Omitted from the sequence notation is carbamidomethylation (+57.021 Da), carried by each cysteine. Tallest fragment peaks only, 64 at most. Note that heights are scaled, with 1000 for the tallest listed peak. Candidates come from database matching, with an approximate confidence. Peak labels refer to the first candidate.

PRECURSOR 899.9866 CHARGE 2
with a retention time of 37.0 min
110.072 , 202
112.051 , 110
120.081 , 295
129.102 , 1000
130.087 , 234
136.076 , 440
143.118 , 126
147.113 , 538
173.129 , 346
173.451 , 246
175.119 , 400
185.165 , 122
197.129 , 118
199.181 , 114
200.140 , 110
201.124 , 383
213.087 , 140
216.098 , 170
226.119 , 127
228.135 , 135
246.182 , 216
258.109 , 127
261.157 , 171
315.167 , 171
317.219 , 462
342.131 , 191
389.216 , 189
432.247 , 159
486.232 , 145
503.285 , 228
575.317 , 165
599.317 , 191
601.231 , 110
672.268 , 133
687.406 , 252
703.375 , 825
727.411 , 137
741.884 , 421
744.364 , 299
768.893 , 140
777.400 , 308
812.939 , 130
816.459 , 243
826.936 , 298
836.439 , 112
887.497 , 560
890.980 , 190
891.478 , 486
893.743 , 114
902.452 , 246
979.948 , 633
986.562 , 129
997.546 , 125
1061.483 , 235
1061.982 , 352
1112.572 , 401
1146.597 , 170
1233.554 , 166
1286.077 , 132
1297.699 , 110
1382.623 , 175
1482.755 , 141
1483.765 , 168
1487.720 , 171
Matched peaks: y1-H2O (129.10), y1-NH3 (130.09), y1 (147.11), y2 (246.18), internal ADA (258.11), y3 (317.22), y4 (432.25), b4 (486.23), y5 (503.29), b5 (599.32), y7 (687.41), b6 (727.41), b14^2+ (741.88), b15-NH3^2+ (768.89), b15^2+ (777.40), b16^2+ (826.94), prec-H2O^2+ (890.98), prec-NH3^2+ (891.48), b9 (997.55), b10 (1112.57), b14 (1482.76), b14 13C (1483.77)
Possible identities:
- AREELKNGVDALADAVK: high
Modifications: none | Monoisotopic mass: 1797.9585 Da | Error: +0.1 ppm | Matched intensity: 40% | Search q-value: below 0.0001 | Observed mass: 1797.959 Da | Order not fixed by the main ion series: A1-E4, N7-V9, A11-L12

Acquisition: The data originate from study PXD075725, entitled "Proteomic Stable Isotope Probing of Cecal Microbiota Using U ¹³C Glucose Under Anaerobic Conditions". Peptides were generated by digestion with trypsin. For these measurements the instrument was Orbitrap Fusion Lumos and fragmentation was done by HCD.